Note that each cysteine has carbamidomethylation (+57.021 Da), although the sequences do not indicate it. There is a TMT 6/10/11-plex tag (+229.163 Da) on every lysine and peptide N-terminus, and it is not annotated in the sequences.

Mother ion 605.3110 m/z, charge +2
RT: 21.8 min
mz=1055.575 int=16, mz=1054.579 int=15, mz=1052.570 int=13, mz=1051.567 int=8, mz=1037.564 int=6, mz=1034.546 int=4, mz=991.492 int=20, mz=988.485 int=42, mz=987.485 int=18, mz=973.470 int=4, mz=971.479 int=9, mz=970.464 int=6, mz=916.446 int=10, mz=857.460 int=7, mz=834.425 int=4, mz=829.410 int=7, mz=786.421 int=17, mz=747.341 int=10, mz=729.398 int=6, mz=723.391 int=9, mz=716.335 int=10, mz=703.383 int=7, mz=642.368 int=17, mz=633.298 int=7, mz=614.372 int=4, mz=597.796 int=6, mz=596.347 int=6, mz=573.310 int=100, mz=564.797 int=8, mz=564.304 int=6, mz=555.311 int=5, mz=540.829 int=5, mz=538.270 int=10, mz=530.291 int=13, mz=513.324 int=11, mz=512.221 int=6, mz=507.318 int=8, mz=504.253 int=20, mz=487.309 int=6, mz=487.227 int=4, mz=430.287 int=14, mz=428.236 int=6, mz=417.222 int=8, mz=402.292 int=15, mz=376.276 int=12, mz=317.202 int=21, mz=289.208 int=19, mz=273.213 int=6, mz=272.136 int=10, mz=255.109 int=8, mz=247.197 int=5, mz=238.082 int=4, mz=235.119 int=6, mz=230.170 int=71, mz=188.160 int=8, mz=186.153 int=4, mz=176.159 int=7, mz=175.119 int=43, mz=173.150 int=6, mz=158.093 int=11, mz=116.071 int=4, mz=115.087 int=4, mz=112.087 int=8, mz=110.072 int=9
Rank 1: SLM[Oxidation]ESGANR
Confidence: confident
Molecular formula: C45[13C]4H85N14[15N]O18S
Theoretical neutral mass: 1208.6022 Da
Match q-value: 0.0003
From protein: EH domain-binding protein 1-like protein 1 (Ehbp1l1, Q99MS7)
Location: 1583-1591
Species: Mus musculus
Residues the ladder does not order: G6-N8
Assignments: 175.119 is y1, 417.222 is y4, 504.253 is y5, 633.298 is y6, 317.202 is b1, 430.287 is b2, 158.093 is y1-17, 272.136 is y2-17, 487.227 is y5-17, 716.335 is y7-64, 513.324 is b3-64, 642.368 is b4-64, 729.398 is b5-64, 786.421 is b6-64, 857.460 is b7-64, 289.208 is a1, 402.292 is a2, 573.310 is p-64^2+, 112.087 is imm R-17, 230.170 is tag ion

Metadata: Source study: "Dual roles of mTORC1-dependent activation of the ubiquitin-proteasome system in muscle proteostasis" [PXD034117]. Organism(s): Mus musculus. The sample was digested using trypsin. The experiment used Q Exactive HF as its mass spectrometer.